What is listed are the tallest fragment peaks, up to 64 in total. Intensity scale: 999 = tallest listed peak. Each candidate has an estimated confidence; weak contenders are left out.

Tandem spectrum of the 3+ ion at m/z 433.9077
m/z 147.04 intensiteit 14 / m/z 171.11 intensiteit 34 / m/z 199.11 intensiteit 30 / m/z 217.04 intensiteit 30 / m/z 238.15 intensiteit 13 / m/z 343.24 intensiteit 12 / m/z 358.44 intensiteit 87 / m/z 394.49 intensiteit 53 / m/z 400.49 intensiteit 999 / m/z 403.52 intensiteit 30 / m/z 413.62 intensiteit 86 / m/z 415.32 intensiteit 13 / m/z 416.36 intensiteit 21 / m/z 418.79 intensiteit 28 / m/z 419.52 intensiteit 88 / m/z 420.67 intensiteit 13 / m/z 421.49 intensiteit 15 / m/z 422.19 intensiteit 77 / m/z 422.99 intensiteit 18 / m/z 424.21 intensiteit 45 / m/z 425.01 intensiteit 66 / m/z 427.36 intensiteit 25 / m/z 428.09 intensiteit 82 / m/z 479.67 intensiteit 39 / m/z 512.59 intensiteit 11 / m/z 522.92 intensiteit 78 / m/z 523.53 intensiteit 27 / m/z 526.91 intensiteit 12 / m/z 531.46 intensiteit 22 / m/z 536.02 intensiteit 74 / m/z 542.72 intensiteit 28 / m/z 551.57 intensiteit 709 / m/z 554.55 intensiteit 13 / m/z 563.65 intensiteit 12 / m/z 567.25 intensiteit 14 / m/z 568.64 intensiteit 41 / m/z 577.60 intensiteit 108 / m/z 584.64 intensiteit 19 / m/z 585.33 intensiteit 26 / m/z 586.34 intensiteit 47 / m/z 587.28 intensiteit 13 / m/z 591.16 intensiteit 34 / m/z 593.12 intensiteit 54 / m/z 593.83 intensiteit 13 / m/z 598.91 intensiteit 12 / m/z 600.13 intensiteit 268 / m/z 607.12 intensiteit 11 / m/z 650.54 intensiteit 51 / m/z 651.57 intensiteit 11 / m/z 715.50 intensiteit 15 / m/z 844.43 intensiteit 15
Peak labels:
- 531.46: y4
- 358.44: y6^2 +AI
- 522.92: y9^2 +SIE
- 551.57: y10^2 +G
- 600.13: y11^2 +P
- 400.49: y11^3
- 199.11: b2 +TP
- 585.33: b6
- 577.60: b11^2
- 413.62: y7-H2O^2
- 171.11: a2
- 428.09: precursor-H2O^3
Leading candidate: TPGSIEAIRPMK
Confidence: very strong, 99%
Mods: none | Chemical formula: C56H98N16O17S | Calculated mass: 1298.7017 Da | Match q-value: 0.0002 | Neutral mass: 1298.701 Da | Stretches of unproven order: S4-E6, A7-I8, R9-M11

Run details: Species listed for the study: Bathymodiolus thermophilus and Bathymodiolus azoricus. Recorded for this sample: material: gill tissue. Digestion of the proteins employed trypsin. Expect fragment mass errors of up to 0.5 m/z.